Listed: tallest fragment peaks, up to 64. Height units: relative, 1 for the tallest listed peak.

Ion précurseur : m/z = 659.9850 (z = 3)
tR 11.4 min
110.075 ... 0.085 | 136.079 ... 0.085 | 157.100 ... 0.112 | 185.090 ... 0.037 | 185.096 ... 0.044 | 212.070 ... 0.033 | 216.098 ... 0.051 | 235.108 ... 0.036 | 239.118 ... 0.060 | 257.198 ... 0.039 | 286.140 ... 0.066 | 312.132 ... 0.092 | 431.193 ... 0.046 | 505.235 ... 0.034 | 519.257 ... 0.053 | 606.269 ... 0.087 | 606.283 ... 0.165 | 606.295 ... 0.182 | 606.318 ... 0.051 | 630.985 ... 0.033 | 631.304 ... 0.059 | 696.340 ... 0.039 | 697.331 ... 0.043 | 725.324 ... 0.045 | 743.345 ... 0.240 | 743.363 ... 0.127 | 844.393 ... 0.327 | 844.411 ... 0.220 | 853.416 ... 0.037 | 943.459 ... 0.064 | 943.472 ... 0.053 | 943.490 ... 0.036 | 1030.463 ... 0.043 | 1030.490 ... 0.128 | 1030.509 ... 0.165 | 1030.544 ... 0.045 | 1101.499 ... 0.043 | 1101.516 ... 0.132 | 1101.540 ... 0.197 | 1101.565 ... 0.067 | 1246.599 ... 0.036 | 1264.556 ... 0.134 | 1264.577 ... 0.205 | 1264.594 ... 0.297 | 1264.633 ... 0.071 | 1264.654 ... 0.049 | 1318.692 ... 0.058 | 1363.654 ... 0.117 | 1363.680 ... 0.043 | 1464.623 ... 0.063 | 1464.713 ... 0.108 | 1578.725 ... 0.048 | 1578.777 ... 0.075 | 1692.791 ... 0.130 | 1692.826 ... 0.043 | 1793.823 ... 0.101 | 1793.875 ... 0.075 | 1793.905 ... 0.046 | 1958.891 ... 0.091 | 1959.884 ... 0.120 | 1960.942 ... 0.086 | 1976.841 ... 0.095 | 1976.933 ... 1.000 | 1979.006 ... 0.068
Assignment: SPTNNTVYASVTHSNRET [firm, 99%]
Mods: none | Molecular formula: C81H128N26O32 | Precursor mass error: +7.3 ppm | Explained intensity: 35% | Cleavages seen: 13 of 17 | From protein: SLAM family member 6 (SLAMF6, Q96DU3) | Protein positions: 278-295 | Species: Homo sapiens | Neutral mass: 1976.933 Da | Order taken from the database: S1-P2, N15-T18
Assignments:
a2: 157.100
b2: 185.090
b3: 286.140
y4: 519.257
y5: 606.283
b7-H2O: 696.340
y6-H2O: 725.324
y6: 743.345
y7: 844.393
y8: 943.459
y9: 1030.490
y10: 1101.540
y11-H2O: 1246.599
y11: 1264.594
y12: 1363.654
y13: 1464.713
y14: 1578.725
y15: 1692.791
y16: 1793.823

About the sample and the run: The sample analysed here came from Homo sapiens. The sample: run type: fraction series; strain: IHW09100; material: HLA-homozygous B lymphoblastoid cells; medium: RPMI with 15% fetal bovine serum and sodium pyruvate; extract: HLA-DQ-bound peptides (SPVL3 antibody affinity eluate); fraction: RP-HPLC fraction 18. Digestion protocol: none (no protease). Mass spectrometer used: TripleTOF 5600.